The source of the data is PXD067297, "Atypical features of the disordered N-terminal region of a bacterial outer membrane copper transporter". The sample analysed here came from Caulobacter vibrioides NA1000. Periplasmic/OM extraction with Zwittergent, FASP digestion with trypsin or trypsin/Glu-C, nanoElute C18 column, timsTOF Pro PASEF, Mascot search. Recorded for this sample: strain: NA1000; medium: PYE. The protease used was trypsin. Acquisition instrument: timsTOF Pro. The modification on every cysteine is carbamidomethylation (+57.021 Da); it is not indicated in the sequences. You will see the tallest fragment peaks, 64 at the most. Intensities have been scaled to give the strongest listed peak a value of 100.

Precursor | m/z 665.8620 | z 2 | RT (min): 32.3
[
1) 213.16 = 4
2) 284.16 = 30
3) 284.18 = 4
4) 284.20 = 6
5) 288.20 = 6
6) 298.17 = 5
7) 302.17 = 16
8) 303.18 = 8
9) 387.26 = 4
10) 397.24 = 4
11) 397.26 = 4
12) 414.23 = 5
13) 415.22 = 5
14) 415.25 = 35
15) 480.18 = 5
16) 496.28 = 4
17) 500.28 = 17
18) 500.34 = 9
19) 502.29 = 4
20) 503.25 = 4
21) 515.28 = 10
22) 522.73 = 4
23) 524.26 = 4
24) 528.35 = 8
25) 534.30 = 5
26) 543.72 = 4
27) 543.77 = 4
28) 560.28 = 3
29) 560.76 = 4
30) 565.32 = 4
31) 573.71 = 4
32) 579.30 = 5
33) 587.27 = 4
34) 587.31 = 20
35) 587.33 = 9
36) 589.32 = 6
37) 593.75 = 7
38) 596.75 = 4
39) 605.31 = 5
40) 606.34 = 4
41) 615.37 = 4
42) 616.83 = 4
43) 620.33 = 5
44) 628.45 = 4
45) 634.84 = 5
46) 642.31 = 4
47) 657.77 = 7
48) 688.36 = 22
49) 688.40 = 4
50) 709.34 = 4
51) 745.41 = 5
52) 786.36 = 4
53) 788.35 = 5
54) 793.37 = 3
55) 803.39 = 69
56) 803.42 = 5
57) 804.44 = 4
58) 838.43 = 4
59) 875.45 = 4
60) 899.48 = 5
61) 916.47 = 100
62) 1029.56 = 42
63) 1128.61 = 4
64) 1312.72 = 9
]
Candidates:
1. TTVIIDTSPDLR (prob. 0.99)
Molecular formula: C57H99N15O21
Theoretical neutral mass: 1329.7140 Da
Error: -3.4 ppm
Intensity explained: 65%
Protein: Metal-dependent hydrolase (CCNA_01897, A0A0H3C7N9)
Species: Caulobacter vibrioides
Measured neutral mass: 1329.709 Da
Fragment assignments: 916.47 = y8; 803.39 = y7; 1029.56 = y9; 415.25 = b4; 284.16 = b3-H2O; 688.36 = y6; 587.31 = y5; 500.28 = y4; 302.17 = b3; 515.28 = y9++; 500.34 = a5; 528.35 = b5; 387.26 = a4; 1128.61 = y10; 786.36 = y7-NH3; 397.24 = b4-H2O; 606.34 = y11-H2O++; 213.16 = internal-VI